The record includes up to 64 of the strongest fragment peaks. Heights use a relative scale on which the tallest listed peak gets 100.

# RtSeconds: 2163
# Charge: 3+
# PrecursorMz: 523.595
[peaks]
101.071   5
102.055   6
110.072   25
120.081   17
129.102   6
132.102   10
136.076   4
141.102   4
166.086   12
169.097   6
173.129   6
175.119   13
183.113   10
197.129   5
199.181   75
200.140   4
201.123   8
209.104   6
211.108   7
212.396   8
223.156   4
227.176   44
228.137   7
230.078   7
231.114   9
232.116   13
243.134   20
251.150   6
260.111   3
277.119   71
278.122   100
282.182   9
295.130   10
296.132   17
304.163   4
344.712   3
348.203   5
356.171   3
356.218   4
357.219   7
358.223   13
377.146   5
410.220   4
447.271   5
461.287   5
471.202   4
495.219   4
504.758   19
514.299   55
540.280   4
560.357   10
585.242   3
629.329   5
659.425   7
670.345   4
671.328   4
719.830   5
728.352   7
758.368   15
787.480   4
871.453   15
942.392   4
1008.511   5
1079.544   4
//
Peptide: LNDFAHIEDPLER [firm, 99%]
Modified residues: none | Chemical formula: C69H105N19O23 | Explained intensity: 30% | Bond coverage: 10 of 12 | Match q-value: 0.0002 | Source protein: Inorganic phosphate transporter PHO84 (PHO84, P25297) | Species: Saccharomyces cerevisiae | Observed mass: 1567.763 Da | Termini: one end was not made by the enzyme
Marked peaks: imm(E) at 102.055, imm(H) at 110.072, imm(F) at 120.081, y1 at 175.119, a2 at 200.140, b2-NH3 at 211.108, b2 at 228.137, y2 at 304.163, FAH internal at 356.171, NDF internal at 377.146, DFAH internal at 471.202, HIED internal at 495.219, y8²⁺ at 504.758, y4 at 514.299, y9²⁺ at 540.280, y5 at 629.329, y11²⁺ at 671.328, y12-NH3²⁺ at 719.830, y12²⁺ at 728.352, y6 at 758.368, y7 at 871.453, y8 at 1008.511, y9 at 1079.544

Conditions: Sampled organism(s): Saccharomyces cerevisiae. The sample: material: affinity-purified protein complexes from cell lysate; medium: YPD rich medium; time: grown to OD600 1.0; extract: anti-FLAG or IgG bead affinity purification, on-bead trypsin digest. The proteins underwent trypsin digestion. The fragmentation method was HCD, and the measurements were made on Q Exactive HF.